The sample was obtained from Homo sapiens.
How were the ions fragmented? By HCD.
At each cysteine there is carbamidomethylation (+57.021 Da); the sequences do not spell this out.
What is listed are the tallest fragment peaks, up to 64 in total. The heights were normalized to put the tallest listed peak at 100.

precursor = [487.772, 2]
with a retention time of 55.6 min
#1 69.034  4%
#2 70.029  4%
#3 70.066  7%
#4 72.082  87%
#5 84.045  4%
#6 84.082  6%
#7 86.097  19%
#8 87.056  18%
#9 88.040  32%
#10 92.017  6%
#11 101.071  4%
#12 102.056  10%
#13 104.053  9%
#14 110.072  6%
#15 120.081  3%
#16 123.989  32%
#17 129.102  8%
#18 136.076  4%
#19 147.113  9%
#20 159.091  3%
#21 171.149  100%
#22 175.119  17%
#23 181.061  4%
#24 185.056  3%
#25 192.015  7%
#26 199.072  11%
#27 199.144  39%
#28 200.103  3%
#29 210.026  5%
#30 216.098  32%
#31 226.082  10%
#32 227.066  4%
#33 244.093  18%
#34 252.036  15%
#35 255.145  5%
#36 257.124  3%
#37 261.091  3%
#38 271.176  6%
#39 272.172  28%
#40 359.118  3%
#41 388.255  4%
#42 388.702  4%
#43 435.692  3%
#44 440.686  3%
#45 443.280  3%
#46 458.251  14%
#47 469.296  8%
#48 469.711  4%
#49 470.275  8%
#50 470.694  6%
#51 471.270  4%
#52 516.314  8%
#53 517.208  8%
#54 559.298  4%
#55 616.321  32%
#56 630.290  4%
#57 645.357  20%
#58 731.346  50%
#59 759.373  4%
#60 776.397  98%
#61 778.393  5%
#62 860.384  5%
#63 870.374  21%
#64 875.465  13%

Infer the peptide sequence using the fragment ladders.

The precursor appears at m/z 487.772 with charge 2+; its neutral mass is 973.529 Da.

Reading the y ions from the C-terminus, with water plus a proton (19.018) as the start:
y1 147.113: +128.095 = K
y3 388.255: +241.142 = a gap (could be L/I + Q, in either order)
y4 516.314: +128.059 = Q
y5 645.357: +129.043 = E
y6 776.397: +131.040 = M
y7 875.465: +99.068 = V
From the end of the y ladder to the whole peptide (MH+): 99.07 = V

Partial sequence: VVMEQ(241.142 Da)K.

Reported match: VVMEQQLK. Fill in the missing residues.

The gap of 241.142 is QL, calculated 241.143.
Total: 973.527 Da calculated, 973.529 Da from the precursor.

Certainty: 99%
Peaks accounted for: 72.082 (Imm-V) | 84.045 (Imm-E-H2O) | 84.082 (Imm-K-NH3) | 86.097 (Imm-L/I) | 101.071 (Imm-Q) | 102.056 (Imm-E) | 104.053 (Imm-M) | 129.102 (y1-H2O) | 147.113 (y1) | 171.149 (a2) | 199.144 (b2) | 257.124 (int. QQ) | 261.091 (int. ME) | 388.255 (y3) | 388.702 (y6^2) | 516.314 (y4) | 517.208 (int. MEQQ) | 645.357 (y5) | 759.373 (y6-NH3) | 776.397 (y6) | 875.465 (y7)